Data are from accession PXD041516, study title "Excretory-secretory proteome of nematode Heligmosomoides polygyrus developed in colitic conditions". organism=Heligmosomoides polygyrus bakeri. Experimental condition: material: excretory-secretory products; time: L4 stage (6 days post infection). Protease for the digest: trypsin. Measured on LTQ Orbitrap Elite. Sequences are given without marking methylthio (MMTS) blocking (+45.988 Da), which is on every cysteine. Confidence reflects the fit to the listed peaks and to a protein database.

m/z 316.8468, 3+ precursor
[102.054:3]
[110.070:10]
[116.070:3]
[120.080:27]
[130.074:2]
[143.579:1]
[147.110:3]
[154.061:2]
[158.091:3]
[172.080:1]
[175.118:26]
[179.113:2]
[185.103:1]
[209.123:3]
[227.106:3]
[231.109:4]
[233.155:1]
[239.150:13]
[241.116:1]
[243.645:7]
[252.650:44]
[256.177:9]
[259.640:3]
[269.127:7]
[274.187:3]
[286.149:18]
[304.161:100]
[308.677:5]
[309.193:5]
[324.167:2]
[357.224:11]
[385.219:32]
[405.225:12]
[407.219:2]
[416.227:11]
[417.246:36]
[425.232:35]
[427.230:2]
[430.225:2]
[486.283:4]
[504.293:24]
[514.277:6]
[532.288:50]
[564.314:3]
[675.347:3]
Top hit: VREFIER - confident
PTMs: none
Theoretical neutral mass: 947.5189 Da
Precursor error: -0.3 ppm
Neutral mass: 947.519 Da
Stretches of unproven order: none
Fragment assignments:
[102.054:3] <immonium E>
[110.070:10] <none>
[116.070:3] <none>
[120.080:27] <b2-NH3^2+>
[130.074:2] <none>
[143.579:1] <y2-H2O^2+>
[147.110:3] <none>
[154.061:2] <none>
[158.091:3] <y1-NH3>
[172.080:1] <none>
[175.118:26] <y1>
[179.113:2] <none>
[185.103:1] <none>
[209.123:3] <none>
[227.106:3] <none>
[231.109:4] <none>
[233.155:1] <none>
[239.150:13] <b2-NH3>
[241.116:1] <none>
[243.645:7] <none>
[252.650:44] <none>
[256.177:9] <b2>
[259.640:3] <none>
[269.127:7] <none>
[274.187:3] <none>
[286.149:18] <y2-H2O>
[304.161:100] <y2>
[308.677:5] <none>
[309.193:5] <none>
[324.167:2] <none>
[357.224:11] <a3>
[385.219:32] <b3>
[405.225:12] <none>
[407.219:2] <none>
[416.227:11] <y6-H2O^2+>
[417.246:36] <y3>
[425.232:35] <y6^2+>
[427.230:2] <none>
[430.225:2] <none>
[486.283:4] <none>
[504.293:24] <a4>
[514.277:6] <b4-H2O>
[532.288:50] <b4>
[564.314:3] <y4>
[675.347:3] <y5-H2O>